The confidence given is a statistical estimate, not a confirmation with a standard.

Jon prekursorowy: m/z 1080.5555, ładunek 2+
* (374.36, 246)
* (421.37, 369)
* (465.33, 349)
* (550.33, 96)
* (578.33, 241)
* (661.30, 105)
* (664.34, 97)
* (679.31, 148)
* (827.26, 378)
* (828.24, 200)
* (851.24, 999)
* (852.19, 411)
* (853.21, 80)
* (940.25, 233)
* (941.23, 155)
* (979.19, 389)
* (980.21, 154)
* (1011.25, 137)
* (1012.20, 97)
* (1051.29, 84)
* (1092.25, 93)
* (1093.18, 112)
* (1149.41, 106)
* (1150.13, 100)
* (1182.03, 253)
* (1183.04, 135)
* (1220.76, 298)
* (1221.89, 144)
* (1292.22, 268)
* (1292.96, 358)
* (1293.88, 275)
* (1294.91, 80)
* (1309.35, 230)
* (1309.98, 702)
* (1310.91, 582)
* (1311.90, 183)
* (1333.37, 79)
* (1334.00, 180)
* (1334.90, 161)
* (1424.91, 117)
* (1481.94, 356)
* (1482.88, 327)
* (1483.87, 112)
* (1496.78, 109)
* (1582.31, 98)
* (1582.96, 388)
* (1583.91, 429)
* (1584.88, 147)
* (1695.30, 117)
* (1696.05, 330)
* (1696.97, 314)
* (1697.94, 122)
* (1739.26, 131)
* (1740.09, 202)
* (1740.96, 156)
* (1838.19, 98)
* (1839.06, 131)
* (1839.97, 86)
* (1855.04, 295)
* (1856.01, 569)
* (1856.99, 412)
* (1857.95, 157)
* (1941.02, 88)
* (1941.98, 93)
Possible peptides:
  (itraq8)-C(cam)ITGDQLGALYQDFVR (confidence 99%)
Molecular formula: C88[13C]7H150N25[15N]O29S
Monoisotopic mass: 2159.0988 Da
Error: -1.1 ppm
Intensity explained: 56%
Bonds covered: 9 of 15
Precursor neutral mass: 2159.096 Da
Order not shown by the fragments: Q6-A9, Q12-D13, F14-R16
Labelled peaks: 851.24 -> b5, 1309.98 -> y11, 1310.91 -> y11 isotope, 1583.91 -> y14 isotope, 852.19 -> b5 isotope, 1582.96 -> y14, 827.26 -> y6, 421.37 -> y3, 1481.94 -> y13, 465.33 -> b1, 1696.05 -> y15, 1482.88 -> y13 isotope, 1696.97 -> y15 isotope, 1220.76 -> b9, 578.33 -> b2, 1740.09 -> b13, 828.24 -> y6 isotope, 1334.00 -> b10, 1334.90 -> b10 isotope, 1740.96 -> b13 isotope, 679.31 -> b3, 1221.89 -> b9 isotope, 1424.91 -> y12, 1496.78 -> b11, 661.30 -> b3-18, 664.34 -> y5, 550.33 -> a2

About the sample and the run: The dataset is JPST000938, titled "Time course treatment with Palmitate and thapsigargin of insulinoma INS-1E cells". The sample was sourced from Rattus rattus. The protease used was trypsin. Fragmentation was carried out by CID, with LTQ Orbitrap Velos as the instrument. Fragment m/z values are accurate only to about 0.5.